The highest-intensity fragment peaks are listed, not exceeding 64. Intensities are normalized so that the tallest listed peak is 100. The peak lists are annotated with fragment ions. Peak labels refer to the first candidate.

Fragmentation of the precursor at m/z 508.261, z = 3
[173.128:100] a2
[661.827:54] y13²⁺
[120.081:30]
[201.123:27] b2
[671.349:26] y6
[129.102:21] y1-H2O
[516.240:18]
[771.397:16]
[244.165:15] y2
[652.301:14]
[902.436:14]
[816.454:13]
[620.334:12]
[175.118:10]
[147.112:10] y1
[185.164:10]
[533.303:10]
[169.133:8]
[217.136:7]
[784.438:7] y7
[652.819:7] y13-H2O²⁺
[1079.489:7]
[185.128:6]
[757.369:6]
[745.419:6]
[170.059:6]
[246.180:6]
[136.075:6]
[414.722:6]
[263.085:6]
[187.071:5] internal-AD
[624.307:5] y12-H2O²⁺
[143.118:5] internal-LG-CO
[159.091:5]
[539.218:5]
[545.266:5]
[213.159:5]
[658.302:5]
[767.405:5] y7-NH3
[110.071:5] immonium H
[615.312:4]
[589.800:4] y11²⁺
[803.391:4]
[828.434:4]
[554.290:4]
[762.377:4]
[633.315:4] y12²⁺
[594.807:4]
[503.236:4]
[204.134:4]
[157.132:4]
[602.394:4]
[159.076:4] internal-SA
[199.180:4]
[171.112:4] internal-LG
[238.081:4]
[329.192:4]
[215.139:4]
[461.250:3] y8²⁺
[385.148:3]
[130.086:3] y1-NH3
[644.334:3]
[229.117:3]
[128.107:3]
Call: SLGSAADHLPVC(+57.02)APK
ID confidence: near certain
Modified residues: carbamidomethylation on C12 | Calculated mass: 1521.7610 Da | Share of listed intensity explained: 51% | Observed mass: 1521.761 Da | Order taken from the database: S1-L2, A5-D7, P10-A13

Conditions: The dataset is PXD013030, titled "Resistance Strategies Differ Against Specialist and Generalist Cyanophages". Sample details: organism: Synechococcus; treatment: cyanophage infection. Peptides were produced with trypsin as the protease. Which instrument and fragmentation? Q Exactive and HCD.